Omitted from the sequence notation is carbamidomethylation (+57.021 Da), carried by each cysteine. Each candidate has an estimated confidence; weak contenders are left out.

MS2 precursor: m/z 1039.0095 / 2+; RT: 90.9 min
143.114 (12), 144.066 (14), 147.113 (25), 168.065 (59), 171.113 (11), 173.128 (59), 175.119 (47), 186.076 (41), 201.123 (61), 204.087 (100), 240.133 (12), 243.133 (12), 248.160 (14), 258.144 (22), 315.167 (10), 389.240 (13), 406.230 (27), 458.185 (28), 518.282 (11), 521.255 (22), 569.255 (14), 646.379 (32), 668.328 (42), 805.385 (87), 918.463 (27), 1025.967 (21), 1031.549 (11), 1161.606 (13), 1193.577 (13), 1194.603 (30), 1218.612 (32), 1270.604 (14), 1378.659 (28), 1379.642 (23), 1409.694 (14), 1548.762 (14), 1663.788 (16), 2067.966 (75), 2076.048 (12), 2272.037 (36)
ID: SIVDNGLCTQDEVKEIEK
Assignment confidence: 90%
PTMs: only the fixed ones; Molecular formula: C86H145N23O34S; Theoretical neutral mass: 2076.0045 Da; Backbone bonds with an ion: 8 of 17; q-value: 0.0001; Measured neutral mass: 2076.004 Da; Residues the ladder does not order: S1-I2, V3-N5, G6-L7, T9-V13, I16-E17
Fragment ions:
143.114 12 ?
144.066 14 ?
147.113 25 y1
168.065 59 ?
171.113 11 ?
173.128 59 a2
175.119 47 ?
186.076 41 ?
201.123 61 b2
204.087 100 ?
240.133 12 ?
243.133 12 ?
248.160 14 ?
258.144 22 y2-H2O
315.167 10 ?
389.240 13 y3
406.230 27 ?
458.185 28 ?
518.282 11 y4
521.255 22 ?
569.255 14 b6-NH3
646.379 32 y5
668.328 42 ?
805.385 87 ?
918.463 27 ?
1025.967 21 ?
1031.549 11 ?
1161.606 13 ?
1193.577 13 ?
1194.603 30 ?
1218.612 32 y10
1270.604 14 ?
1378.659 28 y11
1379.642 23 ?
1409.694 14 ?
1548.762 14 y13
1663.788 16 ?
2067.966 75 ?
2076.048 12 ?
2272.037 36 ?

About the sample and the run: In terms of species, the sample is from Schistosoma mansoni. The sample: material: male head; time: adult, 45 days after mouse infection; sex: male. Proteolysis: trypsin.